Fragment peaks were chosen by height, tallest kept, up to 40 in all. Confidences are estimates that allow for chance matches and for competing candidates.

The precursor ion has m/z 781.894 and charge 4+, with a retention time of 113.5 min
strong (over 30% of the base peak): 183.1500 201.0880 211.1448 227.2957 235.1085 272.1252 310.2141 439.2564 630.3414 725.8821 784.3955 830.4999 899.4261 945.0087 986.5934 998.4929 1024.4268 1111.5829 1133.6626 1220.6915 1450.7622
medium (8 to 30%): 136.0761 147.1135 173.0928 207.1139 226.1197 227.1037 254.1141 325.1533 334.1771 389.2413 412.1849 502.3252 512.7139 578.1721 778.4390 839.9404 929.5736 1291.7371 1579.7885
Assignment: YAVIC[Methylthio]QENGLVPIVEPEILVDGSHDIQK
Match confidence: 90%
Calculated mass: 3123.5621 Da
Share of listed intensity explained: 62%
Bonds covered: 11 of 27
Residues whose order the peaks leave open: Y1-A2, I4-G9, L10-V11, P12-I13, V14-E15, P16-I18, G22-Q27
Ions assigned: 136.0761 = imm Y, 147.1135 = y1, 183.1500 = int. PI-CO, 207.1139 = a2, 211.1448 = int. PI, 227.1037 = int. EP, 235.1085 = b2, 272.1252 = int. VDG, 310.2141 = int. LVP, 334.1771 = b3, 439.2564 = int. PIVE, 630.3414 = y17+++, 725.8821 = y13++, 784.3955 = y7, 839.9404 = y15++, 899.4261 = y8, 945.0087 = y17++, 998.4929 = y9, 1024.4268 = b9, 1111.5829 = y10, 1450.7622 = y13

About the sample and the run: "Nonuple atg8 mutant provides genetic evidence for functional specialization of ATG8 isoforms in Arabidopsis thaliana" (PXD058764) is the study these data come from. Sample: Arabidopsis thaliana. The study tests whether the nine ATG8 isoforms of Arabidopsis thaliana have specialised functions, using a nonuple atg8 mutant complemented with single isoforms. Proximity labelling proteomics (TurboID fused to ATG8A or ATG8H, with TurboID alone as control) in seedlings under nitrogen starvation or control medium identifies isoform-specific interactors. The sample: strain: Col-0; material: seedlings, 7-day-old; extract: streptavidin pull-down of biotinylated proteins, on-bead trypsin digest. The sample was digested using trypsin. Recorded with HCD fragmentation (instrument: Orbitrap Exploris 480).